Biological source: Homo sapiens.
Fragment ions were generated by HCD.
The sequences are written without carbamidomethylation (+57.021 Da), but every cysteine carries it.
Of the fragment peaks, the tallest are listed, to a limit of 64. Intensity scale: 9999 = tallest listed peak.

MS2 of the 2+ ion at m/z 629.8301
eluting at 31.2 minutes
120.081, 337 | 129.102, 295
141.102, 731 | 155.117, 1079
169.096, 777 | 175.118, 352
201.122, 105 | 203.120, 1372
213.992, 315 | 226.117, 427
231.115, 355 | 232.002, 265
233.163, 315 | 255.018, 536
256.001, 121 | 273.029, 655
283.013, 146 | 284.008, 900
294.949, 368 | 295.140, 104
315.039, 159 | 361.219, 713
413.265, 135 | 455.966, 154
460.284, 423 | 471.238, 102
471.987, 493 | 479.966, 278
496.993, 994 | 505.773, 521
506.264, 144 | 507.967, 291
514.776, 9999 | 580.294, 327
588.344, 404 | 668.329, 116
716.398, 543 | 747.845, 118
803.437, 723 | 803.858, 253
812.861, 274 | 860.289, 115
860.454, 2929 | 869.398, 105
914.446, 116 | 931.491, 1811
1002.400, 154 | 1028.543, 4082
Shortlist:
  VMPAGSQQVSVR, high, 99%
Bond coverage: 10 of 11
Species: Homo sapiens
Order not fixed by the main ion series: S10-V11
What each peak is:
141.102 → internal PA-CO
169.096 → internal PA
175.118 → y1
203.120 → a2
226.117 → internal PAG
231.115 → b2
361.219 → y3
460.284 → y4
505.773 → y10-H2O^2
506.264 → y10-NH3^2
514.776 → y10^2
580.294 → y11^2
588.344 → y5
716.398 → y6
803.437 → y7
860.454 → y8
931.491 → y9
1028.543 → y10